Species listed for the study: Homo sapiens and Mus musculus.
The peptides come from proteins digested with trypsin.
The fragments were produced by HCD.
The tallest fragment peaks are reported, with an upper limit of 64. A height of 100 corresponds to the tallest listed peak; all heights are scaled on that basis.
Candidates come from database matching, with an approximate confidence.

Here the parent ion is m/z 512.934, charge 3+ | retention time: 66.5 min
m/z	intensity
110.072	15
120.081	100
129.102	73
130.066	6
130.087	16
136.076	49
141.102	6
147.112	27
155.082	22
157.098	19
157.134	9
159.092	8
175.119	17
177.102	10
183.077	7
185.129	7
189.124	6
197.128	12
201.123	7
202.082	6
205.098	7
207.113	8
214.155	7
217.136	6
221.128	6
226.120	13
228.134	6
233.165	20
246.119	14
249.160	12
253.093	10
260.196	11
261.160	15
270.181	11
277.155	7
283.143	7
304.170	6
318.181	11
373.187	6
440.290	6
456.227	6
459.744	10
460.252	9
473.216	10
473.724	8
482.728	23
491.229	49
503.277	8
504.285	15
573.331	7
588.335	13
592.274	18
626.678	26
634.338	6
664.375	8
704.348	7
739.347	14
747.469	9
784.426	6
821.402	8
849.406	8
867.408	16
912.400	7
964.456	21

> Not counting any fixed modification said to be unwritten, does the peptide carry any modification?
No modifications to list.

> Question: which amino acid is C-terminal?
Lysine (K).

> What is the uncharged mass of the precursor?
First m/z − 1.00728, then × 3: 1535.780 Da.

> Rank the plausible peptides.
GVLFGVPGAFTPGCSK, 99%

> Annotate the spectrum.
120.081 imm(F)
129.102 a2
130.087 y1-NH3
147.112 y1
155.082 internal-PG
157.098 b2
177.102 internal-FG-CO
197.128 internal-VP
205.098 internal-FG
226.120 internal-PGA
233.165 internal-LF-CO
246.119 y5++
261.160 internal-LF
270.181 b3
318.181 internal-LFG
373.187 internal-PGAF
473.216 y5-H2O
473.724 y10-H2O++
482.728 y10++
491.229 y5
573.331 b6
592.274 y6
739.347 y7
849.406 y9-H2O
867.408 y9
964.456 y10

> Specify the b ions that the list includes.
b2, b3 and b6.